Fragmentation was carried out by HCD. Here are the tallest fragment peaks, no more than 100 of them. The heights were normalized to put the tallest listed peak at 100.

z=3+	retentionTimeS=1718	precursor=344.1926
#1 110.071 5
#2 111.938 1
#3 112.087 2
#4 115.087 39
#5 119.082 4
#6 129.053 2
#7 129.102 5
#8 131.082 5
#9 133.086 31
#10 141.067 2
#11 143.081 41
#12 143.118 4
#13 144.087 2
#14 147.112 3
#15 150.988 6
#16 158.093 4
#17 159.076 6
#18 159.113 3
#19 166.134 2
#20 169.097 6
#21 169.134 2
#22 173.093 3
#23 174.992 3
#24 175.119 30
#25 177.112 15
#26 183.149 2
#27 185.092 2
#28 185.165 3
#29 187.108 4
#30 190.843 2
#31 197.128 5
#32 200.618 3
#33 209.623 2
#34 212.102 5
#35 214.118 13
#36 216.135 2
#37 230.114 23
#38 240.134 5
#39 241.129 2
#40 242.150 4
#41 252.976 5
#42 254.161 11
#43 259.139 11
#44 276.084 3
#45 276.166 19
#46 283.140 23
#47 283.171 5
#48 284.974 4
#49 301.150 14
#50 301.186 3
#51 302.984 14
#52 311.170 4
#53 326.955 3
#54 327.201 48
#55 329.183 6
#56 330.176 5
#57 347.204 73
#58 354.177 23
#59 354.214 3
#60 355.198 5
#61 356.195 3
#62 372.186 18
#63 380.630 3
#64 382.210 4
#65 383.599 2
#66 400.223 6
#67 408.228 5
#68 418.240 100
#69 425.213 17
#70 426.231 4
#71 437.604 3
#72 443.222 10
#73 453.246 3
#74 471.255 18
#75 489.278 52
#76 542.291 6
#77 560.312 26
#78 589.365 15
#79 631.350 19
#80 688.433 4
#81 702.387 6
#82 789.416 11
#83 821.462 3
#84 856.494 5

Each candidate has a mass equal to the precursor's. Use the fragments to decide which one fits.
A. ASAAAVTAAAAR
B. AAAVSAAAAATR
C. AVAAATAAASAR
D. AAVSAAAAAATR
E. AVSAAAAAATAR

AAVSAAAAAATR, listed as D.

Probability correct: 0.99
Assigned peaks: y1 (175.119), y2 (276.166), y3 (347.204), y4 (418.240), y4^2 (209.623), y5 (489.278), y6 (560.312), y7 (631.350), y8 (702.387), y9 (789.416), b2 (143.081), b3 (242.150), b4 (329.183), b5 (400.223), b6 (471.255), b7 (542.291), y1-NH3 (158.093), y2-NH3 (259.139), y3-NH3 (330.176), y4-H2O^2 (200.618), b4-H2O (311.170), b5-H2O (382.210), b6-H2O (453.246), a2 (115.087), a4 (301.186), int. SA-CO (131.082), int. SA-H2O (141.067), int. SA (159.076), int. VS-CO (159.113), int. VS-H2O (169.097), int. AT (173.093), int. VS (187.108), int. SAA-H2O (212.102), int. AAA (214.118), int. SAA (230.114), int. SAAA (301.150), immonium R-NH3 (112.087), b2 isotope (144.087)